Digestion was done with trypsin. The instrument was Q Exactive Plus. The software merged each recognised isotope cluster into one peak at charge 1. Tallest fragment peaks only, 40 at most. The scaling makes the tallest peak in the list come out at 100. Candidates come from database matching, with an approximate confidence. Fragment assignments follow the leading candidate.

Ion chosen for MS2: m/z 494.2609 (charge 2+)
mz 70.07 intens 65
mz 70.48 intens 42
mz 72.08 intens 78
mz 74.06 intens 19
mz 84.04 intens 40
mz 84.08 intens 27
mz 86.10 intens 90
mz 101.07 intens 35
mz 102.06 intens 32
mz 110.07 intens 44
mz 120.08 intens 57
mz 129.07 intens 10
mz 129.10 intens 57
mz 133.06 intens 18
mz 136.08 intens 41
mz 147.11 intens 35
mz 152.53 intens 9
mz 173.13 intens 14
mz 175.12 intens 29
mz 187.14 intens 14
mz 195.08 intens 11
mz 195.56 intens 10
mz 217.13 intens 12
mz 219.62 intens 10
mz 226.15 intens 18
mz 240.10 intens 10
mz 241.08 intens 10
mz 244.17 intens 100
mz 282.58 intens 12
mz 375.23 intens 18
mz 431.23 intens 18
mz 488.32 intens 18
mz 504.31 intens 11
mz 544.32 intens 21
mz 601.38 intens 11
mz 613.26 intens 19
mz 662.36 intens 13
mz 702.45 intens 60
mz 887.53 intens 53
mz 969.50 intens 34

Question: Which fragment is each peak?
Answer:
244.17: y2
86.10: imm(L/I)
70.07: imm(P)
129.10: y1-18
120.08: imm(F)
84.04: imm(E-18)
147.11: y1
101.07: a1
102.06: imm(E)
84.08: imm(K-17)
613.26: b5-18
226.15: y2-18
601.38: y5
504.31: y4
241.08: b2-17
240.10: b2-18

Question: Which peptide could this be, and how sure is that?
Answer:
* QEEPFLPK - 95%

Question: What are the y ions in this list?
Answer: y1, y2, y4 and y5.

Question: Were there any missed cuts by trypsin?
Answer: No.